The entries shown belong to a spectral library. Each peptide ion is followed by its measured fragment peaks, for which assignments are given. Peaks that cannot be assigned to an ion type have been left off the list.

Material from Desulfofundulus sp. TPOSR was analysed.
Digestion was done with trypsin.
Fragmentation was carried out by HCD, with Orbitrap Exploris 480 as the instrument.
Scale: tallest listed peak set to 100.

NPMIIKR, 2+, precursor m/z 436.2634
104.053(16) <imm. M>
112.088(4) <imm. R-NH3>
175.119(23) <y1>
184.109(10) <a2>
195.076(7) <b2-NH3>
201.106(13) <PM-CO internal>
212.104(10) <b2>
229.102(12) <PM internal>
303.216(6) <y2>
325.136(4) <b3-H2O>
326.118(8) <b3-NH3>
330.716(13) <y5²⁺>
343.144(11) <b3>
379.243(100) <y6²⁺>
416.300(30) <y3>
427.259(12) <parent-H2O²⁺>
427.753(33) <parent-NH3²⁺>
529.384(63) <y4>
660.430(50) <y5>
757.481(23) <y6>
Confidence: 0.99